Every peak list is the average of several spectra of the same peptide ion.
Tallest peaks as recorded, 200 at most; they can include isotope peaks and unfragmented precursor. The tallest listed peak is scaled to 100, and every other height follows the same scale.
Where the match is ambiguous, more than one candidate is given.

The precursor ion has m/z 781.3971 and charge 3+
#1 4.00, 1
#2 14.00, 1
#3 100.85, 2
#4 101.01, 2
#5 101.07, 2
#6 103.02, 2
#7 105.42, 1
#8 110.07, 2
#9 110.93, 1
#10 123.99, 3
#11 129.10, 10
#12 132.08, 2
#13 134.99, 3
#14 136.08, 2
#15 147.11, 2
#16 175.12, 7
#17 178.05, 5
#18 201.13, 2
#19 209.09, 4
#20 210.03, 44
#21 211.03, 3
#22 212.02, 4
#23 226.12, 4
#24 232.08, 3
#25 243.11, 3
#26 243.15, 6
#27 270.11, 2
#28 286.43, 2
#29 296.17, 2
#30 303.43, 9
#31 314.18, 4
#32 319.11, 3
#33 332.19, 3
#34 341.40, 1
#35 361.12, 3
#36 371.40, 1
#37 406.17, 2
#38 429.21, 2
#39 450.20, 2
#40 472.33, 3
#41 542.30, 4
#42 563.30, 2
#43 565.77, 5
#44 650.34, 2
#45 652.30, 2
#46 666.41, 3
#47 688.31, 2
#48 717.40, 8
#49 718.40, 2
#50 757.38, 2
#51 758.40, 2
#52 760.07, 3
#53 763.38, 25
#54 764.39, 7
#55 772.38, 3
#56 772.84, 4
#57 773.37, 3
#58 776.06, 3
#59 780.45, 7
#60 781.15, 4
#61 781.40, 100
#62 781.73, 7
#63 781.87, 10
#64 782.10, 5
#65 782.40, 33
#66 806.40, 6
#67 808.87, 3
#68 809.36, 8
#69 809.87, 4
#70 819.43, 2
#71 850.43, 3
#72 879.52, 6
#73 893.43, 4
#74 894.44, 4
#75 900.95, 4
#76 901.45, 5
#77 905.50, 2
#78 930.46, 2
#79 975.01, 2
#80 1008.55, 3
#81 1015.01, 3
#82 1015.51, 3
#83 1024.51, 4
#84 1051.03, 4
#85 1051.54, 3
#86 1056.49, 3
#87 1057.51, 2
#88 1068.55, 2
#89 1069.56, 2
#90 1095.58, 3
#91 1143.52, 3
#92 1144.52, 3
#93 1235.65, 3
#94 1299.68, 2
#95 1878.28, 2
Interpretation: NKADITGETLGM[Oxidation]SEVNGHALIR
Match probability: 99%
Modifications: oxidation on M12
Calculated monoisotopic mass: 2341.1696 Da
Matched intensity: 37%
Cleavages seen: 13 of 21
Stretches of unproven order: N1-K2, G7-T9, G11-M12, V15-N16, G17-H18, A19-I21
Peaks accounted for: Imm-H = 110.07, y1 = 175.12, b2-NH3 = 226.12, b2 = 243.15, b3-H2O = 296.17, b3 = 314.18, b4 = 429.21, y4 = 472.33, b5 = 542.30, y12++ = 650.34, y6 = 666.41, precursor-CH4SO+++ = 760.07, b15-NH3++ = 773.37, precursor+++ = 781.40, precursor+++ isotope = 781.73, y16++ = 850.43, y8 = 879.52, y17++ = 900.95, y17++ isotope = 901.45, b9 = 930.46, y9 = 1008.55, y19++ = 1015.01, y19++ isotope = 1015.51, y10 = 1095.58, y12-CH4SO = 1235.65

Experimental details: The biological material was derived from Escherichia coli. Note that fragmentation was by HCD.